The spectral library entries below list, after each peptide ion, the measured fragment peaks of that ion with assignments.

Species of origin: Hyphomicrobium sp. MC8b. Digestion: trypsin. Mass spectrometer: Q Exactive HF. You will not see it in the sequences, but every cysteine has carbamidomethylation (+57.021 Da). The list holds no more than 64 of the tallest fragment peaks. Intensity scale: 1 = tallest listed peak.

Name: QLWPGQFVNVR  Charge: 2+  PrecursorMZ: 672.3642
1102.578 [0.17] [y9]; 916.499 [1.00] [y8]; 899.473 [0.03] [y8-NH3]; 820.438 [0.03]; 819.447 [0.18] [y7]; 762.427 [0.07] [y6]; 634.363 [0.10] [y5]; 626.285 [0.02]; 529.276 [0.03] [int. PGQFV]; 495.702 [0.02];
487.304 [0.05] [y4]; 458.752 [0.05] [y8^2]; 430.210 [0.03] [int. PGQF]; 428.230 [0.10] [b3]; 411.202 [0.09] [b3-NH3]; 388.230 [0.03] [y3]; 371.205 [0.02] [y3-NH3]; 324.134 [0.02]; 305.093 [0.03]; 283.139 [0.13] [int. PGQ];
268.166 [0.02]; 255.144 [0.02]; 242.149 [0.20] [b2]; 225.121 [0.02] [b2-NH3]; 224.139 [0.22] [b2-H2O]; 217.136 [0.02]; 215.139 [0.02]; 214.155 [0.37] [a2]; 214.119 [0.02] [int. VN]; 201.123 [0.03];
199.180 [0.10]; 197.128 [0.22]; 196.145 [0.16]; 187.087 [0.06]; 187.070 [0.02]; 186.087 [0.02] [int. GQ]; 183.149 [0.02]; 175.119 [0.19] [y1]; 173.129 [0.06]; 171.077 [0.02];
170.060 [0.07]; 169.133 [0.11]; 169.097 [0.02]; 159.091 [0.45] [immonium W]; 159.076 [0.02]; 157.134 [0.05]; 155.081 [0.03] [int. PG]; 147.113 [0.05]; 143.118 [0.02]; 136.075 [0.09];
132.080 [0.02]; 130.086 [0.03]; 130.065 [0.06]; 129.102 [0.16]; 129.066 [0.05]; 128.082 [0.02]; 127.087 [0.02] [int. PG-CO]; 120.081 [0.16] [immonium F]; 110.072 [0.12]; 102.056 [0.02];
101.071 [0.08] [a1]
Probability: 0.99

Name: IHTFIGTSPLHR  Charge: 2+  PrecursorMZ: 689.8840
1138.594 [0.04]; 1128.610 [0.64] [y10]; 1111.595 [0.14] [y10-NH3]; 1110.600 [0.13] [y10-H2O]; 1084.590 [0.04]; 1027.567 [0.46] [y9]; 880.499 [0.31] [y8]; 767.416 [0.48] [y7]; 710.386 [0.04] [y6]; 672.386 [0.04];
624.333 [0.14] [y11-H2O^2]; 609.347 [0.04] [y5]; 522.313 [0.11] [y4]; 508.287 [0.04]; 505.291 [0.03] [y4-NH3]; 499.267 [0.03] [b4]; 481.255 [0.04] [b4-H2O]; 476.273 [0.03]; 453.260 [0.03]; 352.197 [0.17] [b3];
347.228 [0.04]; 344.180 [0.05]; 334.186 [0.10] [b3-H2O]; 326.172 [0.06]; 290.160 [0.06]; 251.150 [1.00] [b2]; 248.160 [0.13]; 239.113 [0.18] [int. HT]; 234.124 [0.25]; 223.154 [0.17] [a2];
213.526 [0.05]; 178.133 [0.09]; 175.119 [0.25] [y1]; 166.061 [0.40]; 147.112 [0.04]; 136.076 [0.03]; 129.102 [0.11]; 110.072 [0.51] [immonium H]
Probability: 0.99